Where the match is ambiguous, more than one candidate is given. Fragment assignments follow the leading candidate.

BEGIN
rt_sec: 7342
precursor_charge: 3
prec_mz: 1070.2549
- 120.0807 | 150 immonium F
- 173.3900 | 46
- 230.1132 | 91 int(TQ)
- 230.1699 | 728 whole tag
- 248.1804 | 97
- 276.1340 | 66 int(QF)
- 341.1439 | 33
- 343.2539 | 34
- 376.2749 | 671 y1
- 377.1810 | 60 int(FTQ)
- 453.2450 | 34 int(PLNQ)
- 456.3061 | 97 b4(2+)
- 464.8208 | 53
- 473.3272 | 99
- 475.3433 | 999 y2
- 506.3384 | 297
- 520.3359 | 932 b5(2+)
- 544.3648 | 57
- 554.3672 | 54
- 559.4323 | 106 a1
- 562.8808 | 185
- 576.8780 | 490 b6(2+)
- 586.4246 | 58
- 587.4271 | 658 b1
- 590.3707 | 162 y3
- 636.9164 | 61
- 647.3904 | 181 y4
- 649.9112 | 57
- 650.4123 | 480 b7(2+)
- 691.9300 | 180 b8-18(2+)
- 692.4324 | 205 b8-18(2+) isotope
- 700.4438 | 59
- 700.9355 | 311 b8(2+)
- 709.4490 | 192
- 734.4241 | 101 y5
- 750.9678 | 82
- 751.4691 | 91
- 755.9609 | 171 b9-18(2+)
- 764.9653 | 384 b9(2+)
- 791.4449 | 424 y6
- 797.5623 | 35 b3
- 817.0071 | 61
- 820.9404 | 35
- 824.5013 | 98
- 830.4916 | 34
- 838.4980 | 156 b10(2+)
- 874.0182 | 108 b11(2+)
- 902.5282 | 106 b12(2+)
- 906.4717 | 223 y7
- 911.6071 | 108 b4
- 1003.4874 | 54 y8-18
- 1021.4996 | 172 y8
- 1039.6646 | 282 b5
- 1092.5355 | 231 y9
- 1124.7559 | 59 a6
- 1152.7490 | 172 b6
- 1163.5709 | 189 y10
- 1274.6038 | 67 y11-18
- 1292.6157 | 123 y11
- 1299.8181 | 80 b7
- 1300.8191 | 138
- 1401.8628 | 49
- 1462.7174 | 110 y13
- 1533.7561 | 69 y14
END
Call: [TMT6plex]-K[TMT6plex]PLNQIFTQFAGLEAADDGSGDVK[TMT6plex]
ID confidence: secure, 99%
Chemical formula: C135[13C]12H233N32[15N]3O44
Error: +1.4 ppm
Backbone bonds with an ion: 22 of 23
Protein match: 2-oxoglutarate dehydrogenase, mitochondrial (Ogdh1, A8JNU6)
Order not fixed by the main ion series: P2-L3

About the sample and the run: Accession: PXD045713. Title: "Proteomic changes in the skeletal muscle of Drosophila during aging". Biological source: Drosophila melanogaster. Conditions of this sample: run type: fraction series; strain: w1118; material: thorax (skeletal muscle), male; mixed conditions: age 1 week and 8 weeks; fraction: 12. The peptides result from digestion with trypsin. Instrument: Orbitrap Fusion, HCD.